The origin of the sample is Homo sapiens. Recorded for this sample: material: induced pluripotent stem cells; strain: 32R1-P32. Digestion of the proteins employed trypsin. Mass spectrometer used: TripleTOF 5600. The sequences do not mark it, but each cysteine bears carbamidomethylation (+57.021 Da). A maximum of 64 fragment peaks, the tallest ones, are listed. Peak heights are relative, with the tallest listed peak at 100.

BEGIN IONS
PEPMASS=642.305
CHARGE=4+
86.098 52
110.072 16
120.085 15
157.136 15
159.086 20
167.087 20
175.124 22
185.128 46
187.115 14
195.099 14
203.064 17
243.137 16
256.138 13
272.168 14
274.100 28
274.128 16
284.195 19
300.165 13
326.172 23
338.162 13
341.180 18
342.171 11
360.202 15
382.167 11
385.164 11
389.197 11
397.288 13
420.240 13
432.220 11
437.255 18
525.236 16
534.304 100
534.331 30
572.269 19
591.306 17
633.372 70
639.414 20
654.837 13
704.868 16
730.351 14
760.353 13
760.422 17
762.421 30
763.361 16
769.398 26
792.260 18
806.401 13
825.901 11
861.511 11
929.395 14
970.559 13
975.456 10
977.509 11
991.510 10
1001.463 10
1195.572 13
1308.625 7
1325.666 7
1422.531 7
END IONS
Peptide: ALVLELCCNDESGEDVEVPYVR
ID confidence: good, 90%
Calculated monoisotopic mass: 2565.1727 Da
Matched intensity: 37%
Cleavages seen: 8 of 21
From protein: Ubiquitin-like modifier-activating enzyme 1 (UBA1, P22314)
Organism: Homo sapiens
Order not fixed by the main ion series: A1-L2, E5-L6, C7-V16, Y20-R22
Ions assigned: 86.098 is imm L/I, 157.136 is a_2, 185.128 is b_2, 284.195 is b_3, 326.172 is int. EVP, 397.288 is b_4, 437.255 is y_3, 534.304 is y_4, 633.372 is y_5, 639.414 is b_6, 762.421 is y_6